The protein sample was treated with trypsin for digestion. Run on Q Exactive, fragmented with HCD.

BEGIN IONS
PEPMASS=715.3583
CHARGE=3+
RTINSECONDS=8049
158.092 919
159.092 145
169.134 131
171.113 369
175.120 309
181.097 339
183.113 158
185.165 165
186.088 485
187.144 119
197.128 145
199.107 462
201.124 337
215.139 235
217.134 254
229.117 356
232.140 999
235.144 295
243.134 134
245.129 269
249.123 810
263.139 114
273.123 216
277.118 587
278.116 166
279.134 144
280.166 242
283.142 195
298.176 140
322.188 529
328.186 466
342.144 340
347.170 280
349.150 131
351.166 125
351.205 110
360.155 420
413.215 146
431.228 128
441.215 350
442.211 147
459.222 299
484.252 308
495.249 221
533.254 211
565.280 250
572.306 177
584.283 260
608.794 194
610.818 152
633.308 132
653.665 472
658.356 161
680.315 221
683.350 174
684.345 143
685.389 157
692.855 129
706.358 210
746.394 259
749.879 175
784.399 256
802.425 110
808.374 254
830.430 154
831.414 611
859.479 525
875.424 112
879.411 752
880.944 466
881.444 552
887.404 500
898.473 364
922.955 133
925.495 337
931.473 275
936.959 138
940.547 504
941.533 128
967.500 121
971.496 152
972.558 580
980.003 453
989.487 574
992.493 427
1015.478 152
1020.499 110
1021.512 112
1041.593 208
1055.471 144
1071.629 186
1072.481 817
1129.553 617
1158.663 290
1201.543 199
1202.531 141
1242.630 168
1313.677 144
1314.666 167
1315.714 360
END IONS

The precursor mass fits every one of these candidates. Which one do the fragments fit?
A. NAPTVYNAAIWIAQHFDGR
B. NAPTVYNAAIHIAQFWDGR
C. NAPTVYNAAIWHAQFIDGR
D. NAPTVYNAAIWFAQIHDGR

Answer: B (NAPTVYNAAIHIAQFWDGR).

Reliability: almost certain
Fragment ions: 175.12 y1, 232.14 y2, 347.17 y3, 533.25 y4, 680.32 y5, 808.37 y6, 879.41 y7, 992.49 y8, 1129.55 y9, 565.28 y9^2, 1242.63 y10, 1313.68 y11, 692.86 y12^2, 749.88 y13^2, 880.94 y15^2, 931.47 y16^2, 980.00 y17^2, 653.67 y17^3, 186.09 b2, 283.14 b3, 684.35 y12-NH3^2, 922.96 y16-NH3^2, 971.50 y17-NH3^2, 158.09 a2, 280.17 internal PTV-H2O, 298.18 internal PTV, 322.19 internal AIH, 349.15 internal YNA, 159.09 imm W, 881.44 y15^2 iso1